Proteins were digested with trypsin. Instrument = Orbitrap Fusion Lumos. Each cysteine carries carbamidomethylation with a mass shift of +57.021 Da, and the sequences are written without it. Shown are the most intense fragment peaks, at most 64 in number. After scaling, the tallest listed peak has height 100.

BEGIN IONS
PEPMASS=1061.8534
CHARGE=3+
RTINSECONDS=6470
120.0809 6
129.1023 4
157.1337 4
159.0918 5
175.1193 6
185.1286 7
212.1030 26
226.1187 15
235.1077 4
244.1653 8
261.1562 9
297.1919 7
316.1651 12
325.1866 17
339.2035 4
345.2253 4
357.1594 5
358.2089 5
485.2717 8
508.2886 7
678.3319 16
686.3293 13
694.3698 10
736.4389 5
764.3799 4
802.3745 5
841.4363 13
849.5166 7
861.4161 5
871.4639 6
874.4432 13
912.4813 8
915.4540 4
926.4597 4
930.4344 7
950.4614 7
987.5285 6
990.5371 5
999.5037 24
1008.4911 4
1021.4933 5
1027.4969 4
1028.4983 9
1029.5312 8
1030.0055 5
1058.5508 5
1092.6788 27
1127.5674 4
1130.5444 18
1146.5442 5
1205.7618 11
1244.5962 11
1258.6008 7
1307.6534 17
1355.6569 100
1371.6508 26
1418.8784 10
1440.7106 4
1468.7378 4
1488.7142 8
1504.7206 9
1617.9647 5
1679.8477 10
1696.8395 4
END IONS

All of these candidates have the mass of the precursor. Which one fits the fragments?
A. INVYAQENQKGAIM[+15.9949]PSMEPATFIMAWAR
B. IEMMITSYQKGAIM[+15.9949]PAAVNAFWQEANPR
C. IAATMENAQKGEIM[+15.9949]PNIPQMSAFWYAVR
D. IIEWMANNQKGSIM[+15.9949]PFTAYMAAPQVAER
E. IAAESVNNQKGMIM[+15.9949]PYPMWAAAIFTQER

Option C. Matched b and y ion counts: 1 for A, 1 for B, 20 for C, 5 for D and 3 for E.

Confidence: near certain
Annotation:
ion	m/z
imm(F)	120.0809
a2	157.1337
imm(W)	159.0918
y1	175.1193
b2	185.1286
int. PN	212.1030
int. PQ	226.1187
int. YA	235.1077
int. PNI	325.1866
b4-H2O	339.2035
y3	345.2253
int. PQM	357.1594
y4	508.2886
y11++	678.3319
y5	694.3698
b8	802.3745
y6	841.4363
y7	912.4813
b9	930.4344
y8	999.5037
b19++	1027.4969
y19++	1127.5674
y9	1130.5444
b12	1244.5962
y10	1258.6008
y11	1355.6569
b14-CH4SO	1440.7106
y12	1468.7378
b14	1504.7206
y14	1679.8477